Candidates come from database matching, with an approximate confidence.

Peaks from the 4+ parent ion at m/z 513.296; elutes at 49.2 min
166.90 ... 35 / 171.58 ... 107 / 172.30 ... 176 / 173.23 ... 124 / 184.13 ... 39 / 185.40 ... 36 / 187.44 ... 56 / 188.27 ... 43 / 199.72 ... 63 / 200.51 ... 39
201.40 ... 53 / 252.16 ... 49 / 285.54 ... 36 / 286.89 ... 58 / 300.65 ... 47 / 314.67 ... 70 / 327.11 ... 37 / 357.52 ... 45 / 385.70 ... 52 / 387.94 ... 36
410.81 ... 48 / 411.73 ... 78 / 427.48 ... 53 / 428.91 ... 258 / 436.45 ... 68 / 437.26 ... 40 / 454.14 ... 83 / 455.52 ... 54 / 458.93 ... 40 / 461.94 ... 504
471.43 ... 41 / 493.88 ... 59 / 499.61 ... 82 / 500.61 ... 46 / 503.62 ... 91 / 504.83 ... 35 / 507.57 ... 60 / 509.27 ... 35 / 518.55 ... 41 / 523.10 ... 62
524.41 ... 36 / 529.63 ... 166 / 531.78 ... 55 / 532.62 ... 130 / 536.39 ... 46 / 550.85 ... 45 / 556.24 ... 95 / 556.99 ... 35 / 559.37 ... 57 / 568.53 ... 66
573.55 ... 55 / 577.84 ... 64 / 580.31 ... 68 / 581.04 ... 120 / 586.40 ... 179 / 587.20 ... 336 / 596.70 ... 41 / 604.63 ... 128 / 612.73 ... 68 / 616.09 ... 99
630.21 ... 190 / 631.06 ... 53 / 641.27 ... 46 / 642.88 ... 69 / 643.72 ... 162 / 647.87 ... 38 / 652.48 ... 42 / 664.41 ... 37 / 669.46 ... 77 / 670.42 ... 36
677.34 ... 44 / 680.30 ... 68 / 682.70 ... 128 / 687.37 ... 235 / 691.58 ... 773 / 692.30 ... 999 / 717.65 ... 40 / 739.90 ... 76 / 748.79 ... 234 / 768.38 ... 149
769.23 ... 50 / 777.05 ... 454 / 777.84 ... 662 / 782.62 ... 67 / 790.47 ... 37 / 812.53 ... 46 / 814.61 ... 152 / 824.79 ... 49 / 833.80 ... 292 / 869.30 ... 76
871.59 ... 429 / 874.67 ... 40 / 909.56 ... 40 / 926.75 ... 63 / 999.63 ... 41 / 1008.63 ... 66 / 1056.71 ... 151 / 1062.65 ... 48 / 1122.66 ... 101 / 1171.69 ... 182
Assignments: 814.61 is y7, 871.59 is y8 +G, 999.63 is y9 +K, 1056.71 is y10 +G, 1171.69 is y11 +D, 691.58 is y13 2+ +PI, 748.79 is y14 2+ +N, 499.61 is y14 3+, 777.05 is y15 2+ +G, 833.80 is y16 2+ +L, 556.24 is y16 3+, 926.75 is y18 2+ +DA, 669.46 is b7, 682.70 is y13-H2O 2+, 586.40 is y11 2+ or y5-H2O, 670.42 is b7 13C
Shortlist:
- VVDALGNPIDGKGPITSKLR [99%]
Elemental formula: C90H156N26O28
Monoisotopic mass: 2049.1582 Da
Organism: Pogona vitticeps
Order not shown by the fragments: D3-A4, P8-I9, P14-R20

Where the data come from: Taxonomy: Pogona vitticeps. The study profiles transcriptome and proteome changes across the hibernation season in a reptile, the central bearded dragon. Brain, heart and skeletal muscle were taken from three male animals per time point; proteomics compared late hibernation with 2 months post-arousal using label-free quantification. The enzyme used for digestion was trypsin. The mass spectrometer was Orbitrap Fusion Lumos. Fragment masses are of low resolution, good to about 0.5 m/z.